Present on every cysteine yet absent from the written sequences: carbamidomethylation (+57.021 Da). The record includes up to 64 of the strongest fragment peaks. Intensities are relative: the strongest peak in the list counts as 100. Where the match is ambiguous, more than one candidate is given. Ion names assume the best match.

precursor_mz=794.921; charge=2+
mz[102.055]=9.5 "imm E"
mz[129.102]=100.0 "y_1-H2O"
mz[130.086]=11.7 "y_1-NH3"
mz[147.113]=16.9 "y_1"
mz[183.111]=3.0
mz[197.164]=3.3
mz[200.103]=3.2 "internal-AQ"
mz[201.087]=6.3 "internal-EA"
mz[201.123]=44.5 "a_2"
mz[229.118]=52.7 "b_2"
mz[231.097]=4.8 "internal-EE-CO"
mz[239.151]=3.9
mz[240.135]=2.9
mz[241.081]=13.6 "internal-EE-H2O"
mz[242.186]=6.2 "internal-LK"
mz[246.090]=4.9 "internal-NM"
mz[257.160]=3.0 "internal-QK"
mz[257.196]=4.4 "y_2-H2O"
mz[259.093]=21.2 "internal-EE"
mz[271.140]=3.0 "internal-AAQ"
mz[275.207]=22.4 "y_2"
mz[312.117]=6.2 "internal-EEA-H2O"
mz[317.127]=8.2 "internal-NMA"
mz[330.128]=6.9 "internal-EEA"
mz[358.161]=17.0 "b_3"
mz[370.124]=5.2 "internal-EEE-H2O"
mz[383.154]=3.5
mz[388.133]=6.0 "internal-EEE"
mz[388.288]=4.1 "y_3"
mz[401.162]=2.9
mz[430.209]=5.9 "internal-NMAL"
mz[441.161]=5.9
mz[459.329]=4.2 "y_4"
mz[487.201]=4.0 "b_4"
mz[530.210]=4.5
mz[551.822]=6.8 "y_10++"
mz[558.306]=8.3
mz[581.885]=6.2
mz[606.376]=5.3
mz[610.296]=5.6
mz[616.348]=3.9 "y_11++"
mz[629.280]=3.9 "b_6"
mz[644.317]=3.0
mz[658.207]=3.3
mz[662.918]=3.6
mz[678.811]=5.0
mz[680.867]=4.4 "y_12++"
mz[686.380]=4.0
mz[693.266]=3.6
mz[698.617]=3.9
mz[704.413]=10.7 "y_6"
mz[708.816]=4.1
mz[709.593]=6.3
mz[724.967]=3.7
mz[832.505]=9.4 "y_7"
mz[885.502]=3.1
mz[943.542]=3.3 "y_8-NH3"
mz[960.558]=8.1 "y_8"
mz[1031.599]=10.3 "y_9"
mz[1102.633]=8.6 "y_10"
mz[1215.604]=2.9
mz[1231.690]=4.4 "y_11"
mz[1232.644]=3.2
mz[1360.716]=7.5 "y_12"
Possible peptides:
* VEEEAAQKNMALKK - almost certain, 99%
Molecular formula: C67H117N19O23S | Theoretical neutral mass: 1587.8290 Da | Matched intensity: 82% | Backbone bonds with an ion: 11 of 13 | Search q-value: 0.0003 | Taxon: Mus musculus | Precursor neutral mass: 1587.827 Da | Residues the ladder does not order: V1-E2, N9-M10

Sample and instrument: Sampled organism(s): Mus musculus. Protease for the digest: trypsin. The peptide ions were fragmented by HCD; the mass spectrometer was Q Exactive HF.